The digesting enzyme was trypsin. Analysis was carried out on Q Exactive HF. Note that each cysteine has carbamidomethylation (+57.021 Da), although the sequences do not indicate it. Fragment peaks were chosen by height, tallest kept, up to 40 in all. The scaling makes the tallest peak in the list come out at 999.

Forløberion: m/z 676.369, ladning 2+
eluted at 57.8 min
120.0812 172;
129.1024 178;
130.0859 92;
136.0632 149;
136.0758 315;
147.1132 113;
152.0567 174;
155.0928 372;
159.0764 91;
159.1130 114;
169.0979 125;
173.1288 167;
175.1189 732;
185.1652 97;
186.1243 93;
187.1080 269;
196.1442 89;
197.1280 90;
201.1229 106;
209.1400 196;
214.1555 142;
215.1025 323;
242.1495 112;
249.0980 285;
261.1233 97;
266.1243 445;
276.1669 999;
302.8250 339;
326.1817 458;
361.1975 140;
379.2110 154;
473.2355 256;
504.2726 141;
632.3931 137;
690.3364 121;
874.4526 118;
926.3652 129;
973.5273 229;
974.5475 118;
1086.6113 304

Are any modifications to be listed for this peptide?
None to report.

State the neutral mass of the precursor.
In daltons, 1350.723, from (m/z − 1.00728) × 2.

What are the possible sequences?
HQIVAIADIDTR (high, 99%)

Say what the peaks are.
276.1669 -> y2; 175.1189 -> y1; 266.1243 -> b2; 1086.6113 -> y10; 249.0980 -> b2-NH3; 973.5273 -> y9; 379.2110 -> b3; 214.1555 -> internal QI-CO; 504.2726 -> y4; 361.1975 -> b3-H2O; 690.3364 -> y6; 874.4526 -> y8; 242.1495 -> internal QI

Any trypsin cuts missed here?
Count: 0.

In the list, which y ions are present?
y1, y2, y4, y6, y8, y9 and y10.